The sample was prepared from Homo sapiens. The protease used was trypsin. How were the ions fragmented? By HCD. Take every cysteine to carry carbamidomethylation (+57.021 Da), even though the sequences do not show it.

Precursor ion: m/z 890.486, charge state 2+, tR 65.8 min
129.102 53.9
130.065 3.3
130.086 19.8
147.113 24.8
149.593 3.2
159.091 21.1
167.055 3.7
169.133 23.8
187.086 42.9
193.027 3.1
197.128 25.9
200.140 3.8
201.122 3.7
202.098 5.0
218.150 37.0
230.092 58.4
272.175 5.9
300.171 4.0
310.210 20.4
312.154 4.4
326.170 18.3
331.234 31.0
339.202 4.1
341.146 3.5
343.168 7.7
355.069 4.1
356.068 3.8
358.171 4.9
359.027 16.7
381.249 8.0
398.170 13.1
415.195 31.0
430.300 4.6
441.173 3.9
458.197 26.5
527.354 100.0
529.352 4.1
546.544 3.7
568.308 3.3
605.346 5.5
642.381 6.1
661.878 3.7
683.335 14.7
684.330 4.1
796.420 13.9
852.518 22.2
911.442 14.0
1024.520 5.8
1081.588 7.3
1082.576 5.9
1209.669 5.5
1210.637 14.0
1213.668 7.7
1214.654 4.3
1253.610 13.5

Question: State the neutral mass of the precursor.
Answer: 1778.957 Da, where the mass equals 2 times (m/z − 1.00728).

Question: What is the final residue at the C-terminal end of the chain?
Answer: Residue: lysine (K).

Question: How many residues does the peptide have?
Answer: The peptide has 15 residues.

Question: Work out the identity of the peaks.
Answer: 147.113 [y1 +K] | 218.150 [y2 +A] | 331.234 [y3 +L] | 430.300 [y4 +V] | 527.354 [y5 +P] | 642.381 [y6 +D] | 852.518 [y8 +PL] | 1081.588 [y10 +DN] | 1209.669 [y11 +K] | 605.346 [y11^2] | 661.878 [y12^2 +L] | 230.092 [b1 +(+43.01)-W] | 458.197 [b3 +LD] | 1253.610 [b10] | 129.102 [y1-H2O] | 130.086 [y1-NH3] | 200.140 [y2-H2O] | 201.122 [y2-NH3] | 202.098 [a1] | 169.133 [int. PV-CO] | 197.128 [int. PV] | 310.210 [int. PVL] | 312.154 [int. DPV] | 326.170 [int. PLD] | 358.171 [int. KDN] | 381.249 [int. PVLA] | 159.091 [Imm-W]

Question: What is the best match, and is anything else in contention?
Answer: (+43.01)-WLDLKDNPLDPVLAK (very high)